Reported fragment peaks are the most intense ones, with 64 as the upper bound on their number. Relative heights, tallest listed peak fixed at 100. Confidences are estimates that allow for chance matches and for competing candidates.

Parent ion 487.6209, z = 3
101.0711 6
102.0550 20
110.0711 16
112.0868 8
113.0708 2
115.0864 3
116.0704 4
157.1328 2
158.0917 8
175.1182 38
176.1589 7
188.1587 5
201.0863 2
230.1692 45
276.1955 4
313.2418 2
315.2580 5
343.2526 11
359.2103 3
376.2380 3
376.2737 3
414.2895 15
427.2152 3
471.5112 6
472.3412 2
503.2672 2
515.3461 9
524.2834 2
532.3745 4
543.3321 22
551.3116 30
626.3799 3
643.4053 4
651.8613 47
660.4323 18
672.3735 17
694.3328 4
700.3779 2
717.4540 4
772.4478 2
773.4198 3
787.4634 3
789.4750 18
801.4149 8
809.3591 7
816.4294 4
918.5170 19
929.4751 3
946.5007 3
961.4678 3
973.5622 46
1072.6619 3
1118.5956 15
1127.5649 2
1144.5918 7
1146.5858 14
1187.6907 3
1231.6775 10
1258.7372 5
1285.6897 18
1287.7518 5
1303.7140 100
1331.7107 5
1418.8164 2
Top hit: (+229.16)-LAEEEQK(+229.16)R [99%]
Mods: a TMT 6/10/11-plex tag on the N-terminus and a TMT 6/10/11-plex tag on K7; Calculated monoisotopic mass: 1459.8400 Da; Precursor error: +0.6 ppm; Intensity explained: 42%; Source protein: Uncharacterized protein (NEMVEDRAFT_v1g171362, A7SJR5); Protein positions: 972-979; Observed mass: 1459.841 Da; Order not fixed by the main ion series: none
Annotated peaks: immonium Q at 101.0711 | immonium E at 102.0550 | immonium R-NH3 at 112.0868 | y(1)-NH3 at 158.0917 | y(1) at 175.1182 | cleaved tag at 230.1692 | a(1) at 315.2580 | b(1) at 343.2526 | b(2) at 414.2895 | y(6)^2+ at 524.2834 | y(2) at 532.3745 | b(3) at 543.3321 | y(3)-NH3 at 643.4053 | y(3) at 660.4323 | b(4) at 672.3735 | y(4)-NH3 at 772.4478 | a(5) at 773.4198 | y(4) at 789.4750 | b(5) at 801.4149 | y(5) at 918.5170 | b(6) at 929.4751 | y(7) at 1118.5956

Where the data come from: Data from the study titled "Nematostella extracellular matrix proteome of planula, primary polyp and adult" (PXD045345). Taxonomy: Nematostella vectensis. Recorded for this sample: material: decellularized mesoglea (extracellular matrix). The protease here was trypsin. Data were collected on Q Exactive.